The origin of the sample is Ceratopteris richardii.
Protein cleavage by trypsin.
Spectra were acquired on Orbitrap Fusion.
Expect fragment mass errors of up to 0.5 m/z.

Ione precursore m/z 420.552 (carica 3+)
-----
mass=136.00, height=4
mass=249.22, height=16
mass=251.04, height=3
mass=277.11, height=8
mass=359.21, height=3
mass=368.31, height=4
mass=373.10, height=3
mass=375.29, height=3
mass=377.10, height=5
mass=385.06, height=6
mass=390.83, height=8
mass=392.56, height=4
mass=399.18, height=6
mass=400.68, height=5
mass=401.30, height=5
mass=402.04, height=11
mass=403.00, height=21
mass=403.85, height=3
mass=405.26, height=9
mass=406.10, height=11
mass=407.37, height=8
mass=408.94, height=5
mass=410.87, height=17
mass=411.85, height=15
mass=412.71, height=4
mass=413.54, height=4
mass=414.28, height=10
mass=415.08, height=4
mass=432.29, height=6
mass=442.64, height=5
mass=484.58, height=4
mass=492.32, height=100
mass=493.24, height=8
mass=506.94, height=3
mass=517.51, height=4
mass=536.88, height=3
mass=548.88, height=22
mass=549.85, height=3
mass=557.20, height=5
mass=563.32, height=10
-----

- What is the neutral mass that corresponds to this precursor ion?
  1258.634 Da, found by subtracting 1.00728 from the m/z and multiplying the difference by 3.

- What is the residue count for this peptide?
  Residues: 10.

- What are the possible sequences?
  YLVHEWGIDK
Est. probability: 99%

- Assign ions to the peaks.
  a2+ 249.22
b2+ 277.11
y3+ 375.29
y4-H2O+ 414.28
y4+ 432.29
y8++ 492.32
y9++ 548.88

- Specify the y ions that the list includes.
  y3, y4, y8 and y9.

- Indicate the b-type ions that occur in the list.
  b2.

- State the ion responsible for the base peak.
  Ion y8++ is the peak at m/z 492.32: the last 8 residues (VHEWGIDK), charge 2+.

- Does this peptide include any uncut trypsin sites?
  No site was missed.